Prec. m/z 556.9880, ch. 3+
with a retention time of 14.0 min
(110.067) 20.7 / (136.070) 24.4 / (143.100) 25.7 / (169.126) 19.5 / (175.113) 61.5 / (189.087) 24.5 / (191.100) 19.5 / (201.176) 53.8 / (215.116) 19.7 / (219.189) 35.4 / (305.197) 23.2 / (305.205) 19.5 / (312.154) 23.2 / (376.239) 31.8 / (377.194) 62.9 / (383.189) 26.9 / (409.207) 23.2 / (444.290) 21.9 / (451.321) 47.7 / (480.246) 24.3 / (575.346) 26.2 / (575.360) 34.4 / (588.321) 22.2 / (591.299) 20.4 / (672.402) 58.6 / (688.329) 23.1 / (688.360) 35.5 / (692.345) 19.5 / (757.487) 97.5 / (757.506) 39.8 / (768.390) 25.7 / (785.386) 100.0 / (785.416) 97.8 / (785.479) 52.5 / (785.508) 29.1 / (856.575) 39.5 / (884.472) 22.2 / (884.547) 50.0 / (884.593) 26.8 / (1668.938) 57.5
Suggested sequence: [iTRAQ8plex]-RNPIVPPVDAMR [99%]
Modified residues: an iTRAQ 8-plex tag on the N-terminus
Chemical formula: C66[13C]7H125N22[15N]O19S
Precursor mass error: -1.6 ppm
Matched intensity: 44%
Precursor neutral mass: 1667.942 Da
Residues the ladder does not order: R1-N2, V8-D9, A10-R12
Peak annotations:
int. PVD 312.154
y3 377.194
int. PVDA 383.189
int. PPVD 409.207
b2 575.360
y5 591.299
b3 672.402
y6 688.329
a4 757.487
y7 785.386
b4 785.479
y8 884.472
b5 884.547
prec 1668.938

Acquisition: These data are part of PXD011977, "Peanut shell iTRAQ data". The material is from Arachis hypogaea. Sample details: run type: fraction series; material: shell; extract: high-pH reversed-phase peptide fraction; itraq channels: mixed treatment conditions. The digesting enzyme was trypsin. The instrument in this experiment was TripleTOF 5600.